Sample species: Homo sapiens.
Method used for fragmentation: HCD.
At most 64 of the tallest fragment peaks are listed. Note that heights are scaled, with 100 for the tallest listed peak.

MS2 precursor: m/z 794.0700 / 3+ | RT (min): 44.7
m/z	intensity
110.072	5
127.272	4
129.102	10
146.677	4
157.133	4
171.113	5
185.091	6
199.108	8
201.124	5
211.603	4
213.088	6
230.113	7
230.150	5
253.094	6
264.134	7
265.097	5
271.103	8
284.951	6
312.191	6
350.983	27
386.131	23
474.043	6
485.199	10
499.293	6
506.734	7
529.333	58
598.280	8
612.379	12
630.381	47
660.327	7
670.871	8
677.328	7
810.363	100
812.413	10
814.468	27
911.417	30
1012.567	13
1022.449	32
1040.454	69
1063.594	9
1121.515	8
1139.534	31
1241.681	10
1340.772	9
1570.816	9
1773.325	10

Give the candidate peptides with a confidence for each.
- KTVSLTPSPTTQVETPDLVDHD - 0.99

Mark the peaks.
110.07  imm(H)
171.11  internal-TP-CO
185.09  internal-PS
199.11  internal-TP
201.12  internal-TV
213.09  internal-PD
230.11  internal-TQ
230.15  b2
253.09  y2-H2O
271.10  y2
312.19  b3-NH3
386.13  y3
485.20  y4
529.33  b5
598.28  y5
612.38  b6-H2O
630.38  b6
670.87  b13++
677.33  internal-PDLVDH
810.36  y7
814.47  b8
911.42  y8
1012.57  b10
1022.45  y9-H2O
1040.45  y9
1121.52  y10-H2O
1139.53  y10
1241.68  b12
1570.82  b15